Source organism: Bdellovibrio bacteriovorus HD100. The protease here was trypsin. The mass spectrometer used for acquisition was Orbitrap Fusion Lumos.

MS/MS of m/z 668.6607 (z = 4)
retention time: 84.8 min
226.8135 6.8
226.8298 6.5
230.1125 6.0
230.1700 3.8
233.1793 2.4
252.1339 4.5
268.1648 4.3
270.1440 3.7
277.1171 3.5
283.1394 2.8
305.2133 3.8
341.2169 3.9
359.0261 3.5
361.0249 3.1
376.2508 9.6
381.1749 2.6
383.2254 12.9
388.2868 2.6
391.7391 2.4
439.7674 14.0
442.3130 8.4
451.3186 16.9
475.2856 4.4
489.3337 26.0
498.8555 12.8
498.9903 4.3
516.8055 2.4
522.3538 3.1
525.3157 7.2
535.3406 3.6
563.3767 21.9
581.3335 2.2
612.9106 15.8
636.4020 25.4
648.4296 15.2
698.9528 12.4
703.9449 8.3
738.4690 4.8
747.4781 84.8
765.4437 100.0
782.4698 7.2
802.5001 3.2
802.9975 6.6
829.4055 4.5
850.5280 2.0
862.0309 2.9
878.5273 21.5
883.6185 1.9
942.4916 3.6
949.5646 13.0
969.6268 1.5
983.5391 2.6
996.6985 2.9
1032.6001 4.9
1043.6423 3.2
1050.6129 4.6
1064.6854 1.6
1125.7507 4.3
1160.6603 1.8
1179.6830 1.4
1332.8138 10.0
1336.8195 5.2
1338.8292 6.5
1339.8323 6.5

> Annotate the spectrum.
ion	m/z
b4	765.4437
y8²⁺	747.4781
b2	489.3337
b3	636.4020
y4²⁺	563.3767
b5	878.5273
y1	451.3186
y5²⁺	612.9106
y6²⁺	648.4296
b6	949.5646
y3²⁺	498.8555
y7²⁺	698.9528
b1	376.2508
y2²⁺	442.3130
y9-NH3²⁺	802.9975
int TQ	230.1125
b7-H2O	1032.6001
y8-H2O²⁺	738.4690
b7	1050.6129
int PTA-H2O	252.1339
y4	1125.7507
cleaved tag	305.2133
int PTA	270.1440
int FE	277.1171
y9-H2O²⁺	802.5001
y3	996.6985
y10²⁺	862.0309
a5	850.5280
y2	883.6185
b8-H2O	1160.6603

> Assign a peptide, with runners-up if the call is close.
* [TMTpro]-ALFELATQPTAVELK[TMTpro]K[TMTpro], probability 0.99

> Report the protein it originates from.
Uncharacterized protein (Bd2456, Q6MKE2), residues 169 to 184.

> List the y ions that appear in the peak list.
y1, y2, y3, y4, y5, y6, y7, y8 and y10.

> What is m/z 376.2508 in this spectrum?
The ion b1 accounts for m/z 376.2508: the first residue (A), charge 1+.

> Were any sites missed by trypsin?
1 missed: after K15.